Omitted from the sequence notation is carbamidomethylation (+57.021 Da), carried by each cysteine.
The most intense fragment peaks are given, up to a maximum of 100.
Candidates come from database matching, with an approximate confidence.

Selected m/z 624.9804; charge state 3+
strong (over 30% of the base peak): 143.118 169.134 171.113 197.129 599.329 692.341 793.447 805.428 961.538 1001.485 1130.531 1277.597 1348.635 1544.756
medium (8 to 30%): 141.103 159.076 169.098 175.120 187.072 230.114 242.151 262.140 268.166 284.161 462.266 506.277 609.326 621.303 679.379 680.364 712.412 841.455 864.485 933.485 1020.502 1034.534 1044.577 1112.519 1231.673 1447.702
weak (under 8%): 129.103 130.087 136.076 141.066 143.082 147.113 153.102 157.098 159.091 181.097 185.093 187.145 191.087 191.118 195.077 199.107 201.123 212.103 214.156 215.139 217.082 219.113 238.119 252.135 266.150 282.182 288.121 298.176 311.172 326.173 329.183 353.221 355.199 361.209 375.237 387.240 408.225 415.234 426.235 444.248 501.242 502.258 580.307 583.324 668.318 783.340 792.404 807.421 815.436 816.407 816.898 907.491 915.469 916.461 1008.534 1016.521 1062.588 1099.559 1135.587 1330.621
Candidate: VAASPVAFECELHSTVR
Match confidence: secure, 99%
Intensity explained: 57%; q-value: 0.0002; Protein's organism: Streptomyces rimosus; Measured neutral mass: 1871.919 Da; Order taken from the database: V1-A2, T15-V16
Peak assignments:
141.07  internal AS-H2O
143.08  internal AA
143.12  a2+
153.10  b2-H2O+
157.10  internal SP-CO
159.08  internal AS
169.13  internal PV-CO
171.11  b2+
175.12  y1+
185.09  internal SP
191.12  internal AF-CO
197.13  internal PV
201.12  internal TV
212.10  internal AAS-H2O
214.16  a3+
219.11  internal AF
230.11  internal AAS
242.15  b3+
266.15  internal SPV-H2O
268.17  internal PVA
284.16  internal SPV
311.17  b4-H2O+
329.18  b4+
355.20  internal ASPV
375.24  y3+
408.23  b5-H2O+
415.23  internal PVAF
426.24  b5+
462.27  y4+
501.24  y8++
599.33  y5+
712.41  y6+
841.46  y7+
1001.49  y8+
1112.52  y9-H2O+
1130.53  y9+
1277.60  y10+
1330.62  y11-H2O+
1348.64  y11+
1447.70  y12+
1544.76  y13+

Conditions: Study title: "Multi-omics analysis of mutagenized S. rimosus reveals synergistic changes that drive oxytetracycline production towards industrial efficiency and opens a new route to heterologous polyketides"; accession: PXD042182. The origin of the sample is Streptomyces rimosus subsp. rimosus. Enzyme used for proteolysis: trypsin. Mass spectrometer: Q Exactive HF. Peaks come from MaxQuant's processed lists, in which most multiply charged fragments are given as 1+.